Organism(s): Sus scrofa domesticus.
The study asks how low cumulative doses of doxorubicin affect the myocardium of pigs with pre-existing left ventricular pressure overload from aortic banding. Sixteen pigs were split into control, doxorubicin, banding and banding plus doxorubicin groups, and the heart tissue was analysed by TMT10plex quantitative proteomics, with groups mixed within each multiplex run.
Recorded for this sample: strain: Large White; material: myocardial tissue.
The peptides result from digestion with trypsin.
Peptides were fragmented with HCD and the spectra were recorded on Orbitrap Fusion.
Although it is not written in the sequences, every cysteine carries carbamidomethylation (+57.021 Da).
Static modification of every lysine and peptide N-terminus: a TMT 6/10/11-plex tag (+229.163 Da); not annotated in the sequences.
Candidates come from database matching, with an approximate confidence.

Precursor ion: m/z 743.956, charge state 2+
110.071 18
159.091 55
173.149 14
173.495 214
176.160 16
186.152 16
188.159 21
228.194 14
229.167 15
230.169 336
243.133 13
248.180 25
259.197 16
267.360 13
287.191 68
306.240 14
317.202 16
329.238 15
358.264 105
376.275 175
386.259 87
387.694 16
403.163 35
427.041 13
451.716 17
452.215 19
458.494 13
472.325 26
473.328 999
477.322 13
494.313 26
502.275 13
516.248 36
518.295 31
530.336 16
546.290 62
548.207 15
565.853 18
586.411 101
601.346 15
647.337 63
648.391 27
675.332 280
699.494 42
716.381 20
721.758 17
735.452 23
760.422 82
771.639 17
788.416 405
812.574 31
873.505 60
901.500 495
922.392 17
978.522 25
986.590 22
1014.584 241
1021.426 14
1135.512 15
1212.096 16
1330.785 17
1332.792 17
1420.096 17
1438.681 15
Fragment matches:
y1 +K	376.28
y2 +P	473.33
y3 +I	586.41
y4 +L	699.49
y5 +L	812.57
b1 +G	287.19
b2 +V	386.26
b3 +C	546.29
b4 +E	675.33
b5 +L	788.42
b6 +L	901.50
b7 +I	1014.58
a1	259.20
a2	358.26
a3	518.30
a4	647.34
a5	760.42
a6	873.51
a7	986.59
internal EL	243.13
internal CEL	403.16
internal CELL	516.25
tag ion	230.17
Peptide: GVCELLIPK (99%)
Elemental formula: C62[13C]8H121N13[15N]2O17S; Share of listed intensity explained: 80%; Cleavages seen: 8 of 8; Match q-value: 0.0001; Observed mass: 1485.897 Da; Stretches of unproven order: none